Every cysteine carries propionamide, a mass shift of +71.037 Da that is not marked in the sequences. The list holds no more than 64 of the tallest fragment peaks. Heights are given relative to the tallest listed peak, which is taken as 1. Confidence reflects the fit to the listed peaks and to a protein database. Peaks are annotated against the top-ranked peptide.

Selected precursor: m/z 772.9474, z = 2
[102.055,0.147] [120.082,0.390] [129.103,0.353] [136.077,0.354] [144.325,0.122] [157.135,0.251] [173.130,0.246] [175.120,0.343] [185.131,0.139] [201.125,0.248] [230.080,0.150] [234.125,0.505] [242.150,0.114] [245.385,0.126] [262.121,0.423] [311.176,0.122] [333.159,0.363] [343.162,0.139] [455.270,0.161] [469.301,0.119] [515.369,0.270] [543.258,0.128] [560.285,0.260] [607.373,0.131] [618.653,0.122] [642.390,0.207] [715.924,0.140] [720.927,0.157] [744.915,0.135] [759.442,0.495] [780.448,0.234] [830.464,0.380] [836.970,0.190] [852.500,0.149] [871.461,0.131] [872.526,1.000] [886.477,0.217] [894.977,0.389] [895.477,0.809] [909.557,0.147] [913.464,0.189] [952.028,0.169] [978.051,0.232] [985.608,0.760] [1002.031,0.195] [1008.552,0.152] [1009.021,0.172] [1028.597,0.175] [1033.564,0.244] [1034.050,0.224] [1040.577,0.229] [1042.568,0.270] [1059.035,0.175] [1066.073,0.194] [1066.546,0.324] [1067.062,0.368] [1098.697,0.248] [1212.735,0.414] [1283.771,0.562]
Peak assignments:
- y1 +R, 175.120
- y4 +VKI, 515.369
- y6 +ED, 759.442
- y7 +L, 872.526
- y8 +L, 985.608
- y9 +L, 1098.697
- y10 +N, 1212.735
- y11 +A, 1283.771
- y11²⁺, 642.390
- y12²⁺ +F, 715.924
- b2 +NF, 262.121
- b3 +A, 333.159
- b5 +NL, 560.285
- b5-NH3, 543.258
- a2, 234.125
- int. LLLE, 469.301
- Imm-E, 102.055
- Imm-F, 120.082
Shortlist:
#1 NFANLLLEDVKIR | very strong, 99%
Chemical formula: C70H117N19O20
Theoretical neutral mass: 1543.8722 Da
Matched intensity: 43%
Order not fixed by the main ion series: E8-D9, V10-I12

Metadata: The sample originates from Desulfofundulus sp. TPOSR. Enzymatic digestion was performed using trypsin. Note that the data were acquired on Orbitrap Exploris 480 with HCD fragmentation.